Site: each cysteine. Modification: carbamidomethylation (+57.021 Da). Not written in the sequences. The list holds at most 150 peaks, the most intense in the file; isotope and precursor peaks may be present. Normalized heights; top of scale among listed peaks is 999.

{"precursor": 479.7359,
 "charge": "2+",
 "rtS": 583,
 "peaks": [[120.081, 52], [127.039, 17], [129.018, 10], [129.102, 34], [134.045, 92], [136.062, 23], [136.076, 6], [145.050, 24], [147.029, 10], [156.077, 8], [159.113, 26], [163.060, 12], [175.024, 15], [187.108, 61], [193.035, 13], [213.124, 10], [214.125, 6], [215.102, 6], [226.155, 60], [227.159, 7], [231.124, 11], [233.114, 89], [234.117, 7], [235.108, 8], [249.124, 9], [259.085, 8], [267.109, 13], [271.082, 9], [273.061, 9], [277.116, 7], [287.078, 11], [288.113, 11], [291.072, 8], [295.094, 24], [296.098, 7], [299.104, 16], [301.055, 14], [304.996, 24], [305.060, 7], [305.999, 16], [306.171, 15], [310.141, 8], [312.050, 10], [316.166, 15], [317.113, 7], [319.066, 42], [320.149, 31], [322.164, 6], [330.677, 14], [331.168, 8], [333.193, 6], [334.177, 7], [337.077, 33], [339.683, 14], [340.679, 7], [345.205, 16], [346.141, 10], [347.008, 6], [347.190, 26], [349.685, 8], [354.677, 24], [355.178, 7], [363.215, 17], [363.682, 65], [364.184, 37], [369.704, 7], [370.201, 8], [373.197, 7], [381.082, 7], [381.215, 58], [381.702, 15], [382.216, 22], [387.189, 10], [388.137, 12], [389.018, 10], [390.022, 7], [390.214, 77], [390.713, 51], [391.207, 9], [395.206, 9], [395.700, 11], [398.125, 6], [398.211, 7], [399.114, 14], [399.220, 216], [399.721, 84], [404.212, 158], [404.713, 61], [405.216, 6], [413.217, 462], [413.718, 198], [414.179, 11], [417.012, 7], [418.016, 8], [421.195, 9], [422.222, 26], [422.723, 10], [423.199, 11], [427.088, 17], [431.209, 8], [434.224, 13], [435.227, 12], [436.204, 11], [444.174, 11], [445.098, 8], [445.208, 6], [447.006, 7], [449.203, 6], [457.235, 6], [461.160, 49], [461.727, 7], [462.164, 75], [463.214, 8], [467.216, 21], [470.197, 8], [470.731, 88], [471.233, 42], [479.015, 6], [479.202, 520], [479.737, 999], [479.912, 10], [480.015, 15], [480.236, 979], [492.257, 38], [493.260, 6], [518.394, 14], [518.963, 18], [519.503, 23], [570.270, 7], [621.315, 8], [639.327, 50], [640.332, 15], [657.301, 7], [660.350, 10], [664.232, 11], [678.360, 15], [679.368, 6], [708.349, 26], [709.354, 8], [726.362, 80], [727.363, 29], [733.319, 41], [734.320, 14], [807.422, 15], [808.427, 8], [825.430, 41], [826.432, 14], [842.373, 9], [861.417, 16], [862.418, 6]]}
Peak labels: 134.045 [y1 +D]; 233.114 [y2 +V]; 320.149 [y3 +S]; 467.216 [y4 +F]; 733.319 [y6 +HE]; 861.417 [y7 +K]; 431.209 [y7²⁺]; 226.155 [b2 +PK]; 363.215 [b3 +H]; 492.257 [b4 +E]; 639.327 [b5 +F]; 726.362 [b6 +S]; 363.682 [b6²⁺]; 825.430 [b7 +V]; 413.217 [b7²⁺]; 215.102 [y2-H2O]; 449.203 [y4-H2O]; 345.205 [b3-H2O]; 621.315 [b5-H2O]; 708.349 [b6-H2O]; 354.677 [b6-H2O²⁺]; 807.422 [b7-H2O]; 404.212 [b7-H2O²⁺]; 470.731 [precursor-H2O²⁺]; 479.737 [precursor²⁺]; 159.113 [internal SV-CO]; 187.108 [internal SV]; 235.108 [internal FS]; 267.109 [internal HE]; 316.166 [internal FSV-H2O]; 334.177 [internal FSV]; 395.206 [internal KHE]; 414.179 [internal HEF]; 120.081 [Imm-F]; 227.159 [b2+i]; 234.117 [y2+i]; 355.178 [b6-H2O²⁺+i]; 364.184 [b6²⁺+i]; 404.713 [b7-H2O²⁺+i]; 405.216 [b7-H2O²⁺+2i]; 413.718 [b7²⁺+i]; 471.233 [precursor-H2O²⁺+i]; 480.236 [precursor²⁺+i]; 493.260 [b4+i]; 640.332 [b5+i]; 709.354 [b6-H2O+i]; 727.363 [b6+i]; 734.320 [y6+i]; 808.427 [b7-H2O+i]; 826.432 [b7+i]; 862.418 [y7+i]
Possible peptides:
1. PKHEFSVD	0.99
Modifications: none; Chemical formula: C43H63N11O14; Theoretical neutral mass: 957.4556 Da; Error: +1.7 ppm; Intensity explained: 65%; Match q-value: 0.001; From protein: Copper transport protein ATOX1 (ATOX1, O00244)

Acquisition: Sampled organism(s): Homo sapiens. Recorded for this sample: strain: A375; material: melanoma cells; genotype: wild type; extract: MHC class I immunopeptides (mild acid elution); method: Orbitrap Astral, data dependent acquisition. No protease digestion was performed before the peptides were measured. Ions fragmented via HCD.